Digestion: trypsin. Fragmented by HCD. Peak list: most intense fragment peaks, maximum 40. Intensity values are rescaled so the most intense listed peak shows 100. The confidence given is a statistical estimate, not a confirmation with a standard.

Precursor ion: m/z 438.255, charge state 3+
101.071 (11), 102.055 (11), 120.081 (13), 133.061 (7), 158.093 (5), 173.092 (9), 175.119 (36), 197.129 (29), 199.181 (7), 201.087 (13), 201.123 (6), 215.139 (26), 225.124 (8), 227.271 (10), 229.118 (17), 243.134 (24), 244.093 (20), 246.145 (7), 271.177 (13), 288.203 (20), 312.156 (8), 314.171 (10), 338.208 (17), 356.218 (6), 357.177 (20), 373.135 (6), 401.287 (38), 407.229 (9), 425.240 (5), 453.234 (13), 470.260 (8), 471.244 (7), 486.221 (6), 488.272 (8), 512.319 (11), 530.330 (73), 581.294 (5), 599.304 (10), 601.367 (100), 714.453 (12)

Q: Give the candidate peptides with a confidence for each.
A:
1. ELLDQIAELLR | 99%

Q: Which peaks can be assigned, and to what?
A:
601.367	y5
530.330	y4
401.287	y3
175.119	y1
215.139	a2
243.134	b2
357.177	int(LDQ)
244.093	int(DQ)
288.203	y2
229.118	int(LD)
338.208	b3-H2O
453.234	b4-H2O
271.177	y2-NH3
201.087	int(AE)
714.453	y6
512.319	y4-H2O
101.071	imm(Q)
102.055	a1
314.171	int(IAE)
599.304	b5
173.092	int(AE-CO)
225.124	b2-H2O
470.260	int(LLDQ)
471.244	b4
356.218	b3
201.123	int(LD-CO)
158.093	y1-NH3
581.294	b5-H2O

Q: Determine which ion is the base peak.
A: The peak at m/z 601.367 comes from y5, that is, the last 5 residues (AELLR), charge 1+.

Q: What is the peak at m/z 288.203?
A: At m/z 288.203: y2, corresponding to the last 2 residues (LR), charge 1+.

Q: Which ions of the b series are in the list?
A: b2, b3, b4 and b5.

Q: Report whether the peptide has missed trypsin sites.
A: No missed sites.